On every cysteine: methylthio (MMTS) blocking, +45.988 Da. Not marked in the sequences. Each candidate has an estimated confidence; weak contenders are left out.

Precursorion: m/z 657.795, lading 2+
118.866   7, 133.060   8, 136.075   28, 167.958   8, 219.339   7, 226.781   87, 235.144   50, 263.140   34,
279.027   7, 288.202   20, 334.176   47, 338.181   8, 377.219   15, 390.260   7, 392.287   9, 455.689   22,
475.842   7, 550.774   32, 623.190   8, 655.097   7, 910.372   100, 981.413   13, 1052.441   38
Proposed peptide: YVAAPSSSCDLR
Match confidence: probable, 85%
Alternatives: none of these - outside chance, 15%
Modified residues: only the fixed ones | Calculated mass: 1313.5744 Da | Intensity explained: 62% | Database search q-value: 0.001 | Organism: Homo sapiens | Precursor neutral mass: 1313.575 Da | Order taken from the database: Y1-V2, P5-D10, L11-R12
Peaks accounted for:
910.372  y8
235.144  a2
334.176  b3
1052.441  y10
263.140  b2
136.075  Y immonium
455.689  y8++
288.202  y2
981.413  y9

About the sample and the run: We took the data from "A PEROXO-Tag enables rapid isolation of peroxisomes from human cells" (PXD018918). This sample is of Homo sapiens origin. The study introduces a peroxisome-targeted 3XHA epitope tag (PEROXO-Tag) and an anti-HA immunoprecipitation workflow for rapid isolation of peroxisomes from HEK293T cells, characterised by proteomics. Recorded for this sample: strain: HEK293T; material: whole-cell lysate; extract: none (whole-cell digest); pool: Control-PEROXO and HA-PEROXO cells combined, high pH fractionated. Digestion protease: trypsin. Acquisition was done on Q Exactive HF-X.